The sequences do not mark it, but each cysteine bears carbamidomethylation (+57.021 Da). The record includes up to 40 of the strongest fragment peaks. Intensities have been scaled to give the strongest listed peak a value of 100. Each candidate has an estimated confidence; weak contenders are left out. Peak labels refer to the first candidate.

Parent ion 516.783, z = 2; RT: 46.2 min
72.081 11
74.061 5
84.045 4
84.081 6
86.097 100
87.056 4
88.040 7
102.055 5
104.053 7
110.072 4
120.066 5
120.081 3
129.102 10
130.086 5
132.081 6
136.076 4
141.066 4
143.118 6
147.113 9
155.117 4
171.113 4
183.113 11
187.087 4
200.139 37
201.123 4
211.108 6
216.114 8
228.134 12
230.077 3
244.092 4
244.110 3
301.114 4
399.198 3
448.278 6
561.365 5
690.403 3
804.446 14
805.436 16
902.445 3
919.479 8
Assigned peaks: 74.061 -> Imm-T, 84.045 -> Imm-E-H2O, 84.081 -> Imm-K-NH3, 86.097 -> Imm-L/I, 87.056 -> Imm-N, 88.040 -> Imm-D, 102.055 -> Imm-E, 129.102 -> y1-H2O, 130.086 -> y1-NH3, 147.113 -> y1, 183.113 -> int LS-H2O, 200.139 -> a2, 201.123 -> int LS, 211.108 -> b2-NH3, 228.134 -> b2, 230.077 -> int ND, 448.278 -> y4, 561.365 -> y5, 690.403 -> y6, 805.436 -> y7, 902.445 -> y8-NH3, 919.479 -> y8
Suggested sequence: LNDELSTLK
Estimated confidence: 0.99
Lower-ranked matches: -
PTMs: none
Chemical formula: C44H77N11O17
Calculated mass: 1031.5499 Da
Cleavages seen: 6 of 8
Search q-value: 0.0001
Source protein: Ankyrin repeat protein 3 (GL50803_0061564, A0A644EY11)
Location: 1509-1517
Protein's organism: Giardia intestinalis

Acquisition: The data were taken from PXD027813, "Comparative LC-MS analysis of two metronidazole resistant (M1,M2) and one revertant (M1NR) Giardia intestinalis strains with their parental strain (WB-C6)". Biological source: Giardia lamblia ATCC 50803. The sample: material: trophozoite cells; medium: TYI-S-33; strain: WB-C6; genotype: parental, metronidazole sensitive. Peptides were generated by digestion with trypsin. Fragmentation was carried out by HCD, with Q Exactive Plus as the instrument.